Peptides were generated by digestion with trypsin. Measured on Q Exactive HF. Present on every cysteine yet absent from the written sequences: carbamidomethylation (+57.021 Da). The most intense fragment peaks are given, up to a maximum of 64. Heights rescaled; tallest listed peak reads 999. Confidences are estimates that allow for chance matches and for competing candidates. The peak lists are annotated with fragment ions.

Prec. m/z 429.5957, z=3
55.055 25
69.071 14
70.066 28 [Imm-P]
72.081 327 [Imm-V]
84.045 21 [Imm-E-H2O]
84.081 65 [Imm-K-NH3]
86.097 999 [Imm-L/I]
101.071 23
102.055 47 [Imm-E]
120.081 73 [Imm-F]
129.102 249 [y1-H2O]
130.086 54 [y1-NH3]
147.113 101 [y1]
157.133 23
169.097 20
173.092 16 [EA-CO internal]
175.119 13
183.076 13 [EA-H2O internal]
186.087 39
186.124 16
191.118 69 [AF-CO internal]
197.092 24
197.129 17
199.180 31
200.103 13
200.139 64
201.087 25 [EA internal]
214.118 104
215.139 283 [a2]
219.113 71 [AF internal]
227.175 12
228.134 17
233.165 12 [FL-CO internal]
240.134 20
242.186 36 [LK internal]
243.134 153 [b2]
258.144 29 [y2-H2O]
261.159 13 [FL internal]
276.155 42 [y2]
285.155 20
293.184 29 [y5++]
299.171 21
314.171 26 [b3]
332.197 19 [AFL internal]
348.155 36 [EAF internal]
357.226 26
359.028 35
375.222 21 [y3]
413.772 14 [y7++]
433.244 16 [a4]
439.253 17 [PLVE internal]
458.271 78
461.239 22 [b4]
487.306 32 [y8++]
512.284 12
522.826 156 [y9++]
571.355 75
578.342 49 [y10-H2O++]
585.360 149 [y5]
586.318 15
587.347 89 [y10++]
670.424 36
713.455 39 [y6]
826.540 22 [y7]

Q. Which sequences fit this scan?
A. LEAFLKPLVEK [almost certain, 99%]

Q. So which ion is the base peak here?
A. The signal at m/z 86.097 is annotated Imm-L/I: the immonium ion of leucine or isoleucine.

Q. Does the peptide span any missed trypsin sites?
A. No missed sites.